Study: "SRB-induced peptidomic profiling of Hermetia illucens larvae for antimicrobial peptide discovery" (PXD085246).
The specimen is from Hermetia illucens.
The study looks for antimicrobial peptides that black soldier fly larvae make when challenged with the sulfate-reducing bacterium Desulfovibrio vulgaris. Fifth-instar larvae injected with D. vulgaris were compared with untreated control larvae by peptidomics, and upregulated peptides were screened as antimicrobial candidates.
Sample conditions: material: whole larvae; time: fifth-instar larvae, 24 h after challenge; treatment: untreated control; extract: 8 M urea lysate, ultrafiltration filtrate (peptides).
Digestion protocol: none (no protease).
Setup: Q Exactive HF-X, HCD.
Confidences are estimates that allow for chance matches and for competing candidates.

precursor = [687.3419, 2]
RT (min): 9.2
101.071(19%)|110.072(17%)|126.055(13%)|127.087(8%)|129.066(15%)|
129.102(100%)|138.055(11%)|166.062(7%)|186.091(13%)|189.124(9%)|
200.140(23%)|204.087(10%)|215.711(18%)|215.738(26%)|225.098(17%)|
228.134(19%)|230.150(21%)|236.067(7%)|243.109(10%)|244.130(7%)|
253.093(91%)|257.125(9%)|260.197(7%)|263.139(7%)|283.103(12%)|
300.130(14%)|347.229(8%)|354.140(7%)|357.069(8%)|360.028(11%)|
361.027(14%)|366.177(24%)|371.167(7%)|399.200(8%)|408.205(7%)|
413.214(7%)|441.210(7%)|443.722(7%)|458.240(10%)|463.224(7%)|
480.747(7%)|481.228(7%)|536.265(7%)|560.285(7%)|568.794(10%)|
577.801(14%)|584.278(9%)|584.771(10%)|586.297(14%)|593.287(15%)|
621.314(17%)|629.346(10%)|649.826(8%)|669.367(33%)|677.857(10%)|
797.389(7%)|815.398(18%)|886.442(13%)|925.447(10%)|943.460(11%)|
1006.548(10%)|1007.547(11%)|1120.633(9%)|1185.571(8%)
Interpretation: AGSNKGATQAGQNIG
ID confidence: 99%
PTMs: none; Formula: C54H92N20O22; Calculated monoisotopic mass: 1372.6695 Da; Neutral mass: 1372.669 Da
Identified fragments:
a(2) 101.071
b(2) 129.066
y(2) 189.124
QAG internal 257.125
GQN internal 300.130
AGQN internal 371.167
b(9)-H2O²⁺ 399.200
b(9)²⁺ 408.205
y(4)-H2O 413.214
b(5)-NH3 441.210
b(10)²⁺ 443.722
b(5) 458.240
b(11)-H2O²⁺ 463.224
b(12)²⁺ 536.265
b(13)-H2O²⁺ 584.278
b(13)-NH3²⁺ 584.771
b(7) 586.297
b(13)²⁺ 593.287
b(14)²⁺ 649.826
b(9)-H2O 797.389
b(9) 815.398
b(10) 886.442
b(11)-H2O 925.447
b(11) 943.460
b(13) 1185.571